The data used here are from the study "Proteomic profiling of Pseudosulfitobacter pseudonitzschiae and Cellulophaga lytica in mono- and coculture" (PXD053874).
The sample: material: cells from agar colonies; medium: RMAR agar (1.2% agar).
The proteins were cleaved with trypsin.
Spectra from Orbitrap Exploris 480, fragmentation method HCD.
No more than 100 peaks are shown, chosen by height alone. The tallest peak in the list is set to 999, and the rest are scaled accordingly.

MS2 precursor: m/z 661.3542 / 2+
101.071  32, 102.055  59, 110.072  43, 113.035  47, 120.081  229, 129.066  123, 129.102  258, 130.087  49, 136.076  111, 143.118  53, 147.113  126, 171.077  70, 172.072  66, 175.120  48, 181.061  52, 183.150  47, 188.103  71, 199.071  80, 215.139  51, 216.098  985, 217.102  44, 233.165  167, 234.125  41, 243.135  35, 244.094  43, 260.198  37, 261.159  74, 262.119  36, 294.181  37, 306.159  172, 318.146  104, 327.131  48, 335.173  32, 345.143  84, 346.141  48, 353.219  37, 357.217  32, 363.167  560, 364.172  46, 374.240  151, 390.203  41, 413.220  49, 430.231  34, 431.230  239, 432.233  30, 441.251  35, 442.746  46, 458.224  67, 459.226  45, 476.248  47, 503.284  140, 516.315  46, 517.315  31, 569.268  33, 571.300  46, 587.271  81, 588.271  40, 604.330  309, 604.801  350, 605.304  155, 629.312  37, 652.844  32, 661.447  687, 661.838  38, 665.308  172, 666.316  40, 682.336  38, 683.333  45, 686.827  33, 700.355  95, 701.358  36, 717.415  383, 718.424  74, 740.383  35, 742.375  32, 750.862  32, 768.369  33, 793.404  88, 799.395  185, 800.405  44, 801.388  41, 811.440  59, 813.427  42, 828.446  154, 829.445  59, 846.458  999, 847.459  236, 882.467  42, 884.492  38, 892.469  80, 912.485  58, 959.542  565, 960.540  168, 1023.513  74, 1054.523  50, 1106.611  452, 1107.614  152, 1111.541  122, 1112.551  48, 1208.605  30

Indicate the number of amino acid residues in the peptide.
Residue count: 11.

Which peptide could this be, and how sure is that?
TNFIELTENIK
Conf.: 0.99

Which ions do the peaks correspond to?
102.055 is imm. E, 120.081 is imm. F, 129.102 is y1-H2O, 130.087 is y1-NH3, 147.113 is y1, 188.103 is a2, 199.071 is b2-NH3, 215.139 is int. LT, 216.098 is b2, 217.102 is b2 M+1, 233.165 is int. FI-CO, 234.125 is int. NF-CO, 243.135 is int. IE, 244.094 is int. EN, 260.198 is y2, 261.159 is int. FI, 262.119 is int. NF, 327.131 is int. TEN-H2O, 335.173 is a3, 345.143 is int. TEN, 346.141 is b3-NH3, 357.217 is y3-NH3, 363.167 is b3, 364.172 is b3 M+1, 374.240 is y3, 390.203 is int. FIE, 458.224 is int. LTEN, 476.248 is b4, 503.284 is y4, 604.330 is y5, 652.844 is precursor-NH3++, 717.415 is y6, 718.424 is y6 M+1, 828.446 is y7-H2O, 829.445 is y7-H2O M+1, 846.458 is y7, 847.459 is y7 M+1, 959.542 is y8, 960.540 is y8 M+1, 1106.611 is y9, 1107.614 is y9 M+1